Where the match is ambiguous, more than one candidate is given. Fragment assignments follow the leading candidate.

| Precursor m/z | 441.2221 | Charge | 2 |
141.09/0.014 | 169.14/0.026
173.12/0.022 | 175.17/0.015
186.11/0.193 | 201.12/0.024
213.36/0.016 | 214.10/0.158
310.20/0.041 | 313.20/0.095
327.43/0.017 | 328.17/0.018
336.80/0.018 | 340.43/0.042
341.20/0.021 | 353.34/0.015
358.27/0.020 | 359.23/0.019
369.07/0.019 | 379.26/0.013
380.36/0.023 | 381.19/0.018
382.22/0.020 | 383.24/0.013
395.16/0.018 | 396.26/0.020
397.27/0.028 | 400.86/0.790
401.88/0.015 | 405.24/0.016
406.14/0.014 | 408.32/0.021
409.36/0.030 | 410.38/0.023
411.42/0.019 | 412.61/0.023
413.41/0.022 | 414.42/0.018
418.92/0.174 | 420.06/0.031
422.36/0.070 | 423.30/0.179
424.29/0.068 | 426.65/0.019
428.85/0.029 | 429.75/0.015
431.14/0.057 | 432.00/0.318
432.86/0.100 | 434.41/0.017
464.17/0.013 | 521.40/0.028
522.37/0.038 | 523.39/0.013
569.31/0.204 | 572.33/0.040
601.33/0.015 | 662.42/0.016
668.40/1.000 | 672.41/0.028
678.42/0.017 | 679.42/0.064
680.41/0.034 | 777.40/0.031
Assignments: 310.20: y_2, 569.31: y_5, 668.40: y_6, 214.10: b_2, 313.20: b_3, 572.33: b_6, 186.11: a_2, 432.00: precursor-H2O²⁺
Leading candidate: NVVGSDYK
Reliability: fairly high
Lower-ranked matches: none
Mods: none; Elemental formula: C38H60N10O14; Theoretical neutral mass: 880.4290 Da; Share of listed intensity explained: 45%; Bond coverage: 3 of 7; Neutral mass: 880.430 Da

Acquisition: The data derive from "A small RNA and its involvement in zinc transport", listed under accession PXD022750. Organism: Haloferax volcanii. The sample: strain: H66; genotype: wild type; material: cells; extract: cytosolic fraction; medium: Hv-Ca medium with uracil; time: exponential phase (OD650 0.6-0.74). The digest was prepared with trypsin. MS instrument: LTQ Orbitrap Velos | fragmentation: CID. The fragment scans are low resolution (about ±0.5 m/z).